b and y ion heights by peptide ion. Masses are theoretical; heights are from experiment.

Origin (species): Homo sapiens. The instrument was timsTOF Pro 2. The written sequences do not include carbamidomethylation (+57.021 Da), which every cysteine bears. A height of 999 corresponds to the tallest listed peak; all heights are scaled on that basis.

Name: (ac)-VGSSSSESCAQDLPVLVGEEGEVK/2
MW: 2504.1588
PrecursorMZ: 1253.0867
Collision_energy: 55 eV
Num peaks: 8
561.288 891 y5
690.330 782 y6
747.352 349 y7
846.420 999 y8
959.504 294 y9
1155.626 441 y11
1268.710 813 y12
1350.548 380 b13

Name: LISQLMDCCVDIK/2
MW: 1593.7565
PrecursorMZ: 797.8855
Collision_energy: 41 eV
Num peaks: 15
227.175 533 b2
260.197 699 y2
314.207 766 b3
375.224 811 y3
442.266 683 b4
474.292 503 y4
555.350 586 b5
634.323 383 y5
686.391 699 b6
794.354 398 y6
909.380 563 y7
961.448 999 b8
1040.421 639 y8
1153.505 608 y9
1368.596 353 y11

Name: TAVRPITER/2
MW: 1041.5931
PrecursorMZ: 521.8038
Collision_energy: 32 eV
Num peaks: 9
405.209 589 y3
428.262 720 b4
518.293 810 y4
525.314 431 b5
615.346 999 y5
638.398 315 b6
739.446 894 b7
771.447 331 y6
868.489 400 b8

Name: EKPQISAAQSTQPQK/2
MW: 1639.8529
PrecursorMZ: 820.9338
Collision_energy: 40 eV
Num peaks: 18
275.171 534 y2
372.224 691 y3
483.256 773 b4
500.283 691 y4
596.340 622 b5
683.372 691 b6
688.362 999 y6
816.421 150 y7
825.446 329 b8
887.458 568 y8
953.505 472 b9
958.495 554 y9
1040.537 301 b10
1045.527 814 y10
1141.585 500 b11
1158.611 698 y11
1269.643 493 b12
1383.723 527 y13

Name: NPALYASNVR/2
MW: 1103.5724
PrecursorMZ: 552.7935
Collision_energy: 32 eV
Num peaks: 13
274.187 130 y2
283.140 111 b3
388.230 130 y3
396.224 51 b4
475.262 191 y4
546.299 470 y5
559.287 46 b5
630.325 54 b6
709.363 999 y6
717.357 124 b7
822.447 490 y7
893.484 286 y8
990.537 67 y9

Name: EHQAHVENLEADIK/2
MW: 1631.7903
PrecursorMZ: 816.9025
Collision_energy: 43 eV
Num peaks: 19
260.197 318 y2
267.109 375 b2
375.224 265 y3
395.167 999 b3
446.261 501 y4
466.204 334 b4
575.304 644 y5
603.263 481 b5
702.332 261 b6
802.430 310 y7
831.374 355 b7
931.473 746 y8
945.417 171 b8
1030.542 281 y9
1058.501 330 b9
1167.600 130 y10
1187.544 371 b10
1238.638 122 y11
1373.608 281 b12